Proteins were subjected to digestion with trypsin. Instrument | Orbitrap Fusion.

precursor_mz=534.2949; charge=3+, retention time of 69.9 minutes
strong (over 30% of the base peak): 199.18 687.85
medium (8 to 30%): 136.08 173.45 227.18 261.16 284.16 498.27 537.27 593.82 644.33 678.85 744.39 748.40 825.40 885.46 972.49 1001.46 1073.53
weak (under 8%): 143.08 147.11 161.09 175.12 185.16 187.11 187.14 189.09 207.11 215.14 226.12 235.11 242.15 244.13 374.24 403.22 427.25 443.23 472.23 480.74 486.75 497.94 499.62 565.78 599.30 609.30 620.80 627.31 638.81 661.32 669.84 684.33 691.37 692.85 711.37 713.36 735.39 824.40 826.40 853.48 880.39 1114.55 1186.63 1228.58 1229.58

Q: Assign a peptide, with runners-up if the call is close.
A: IISTITSHGPGYLNK, almost certain

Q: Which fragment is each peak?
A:
* 136.08 = immonium Y
* 147.11 = y_1
* 161.09 = internal ST-CO
* 187.14 = internal TI-CO
* 189.09 = internal ST
* 199.18 = a_2
* 215.14 = internal TI
* 227.18 = b_2
* 244.13 = y_2-NH3
* 261.16 = y_2
* 374.24 = y_3
* 403.22 = internal STIT
* 443.23 = y_8++
* 486.75 = y_9++
* 537.27 = y_10++
* 593.82 = y_11++
* 644.33 = y_12++
* 678.85 = y_13-H2O++
* 687.85 = y_13++
* 691.37 = y_6
* 735.39 = y_14-H2O++
* 744.39 = y_14++
* 748.40 = y_7
* 853.48 = b_8
* 885.46 = y_8
* 972.49 = y_9
* 1073.53 = y_10
* 1186.63 = y_11

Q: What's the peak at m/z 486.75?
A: m/z 486.75 is identified as y_9++, representing the last 9 residues (SHGPGYLNK), charge 2+.

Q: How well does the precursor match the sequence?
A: A theoretical m/z of 534.2946 puts the error at +0.5 ppm.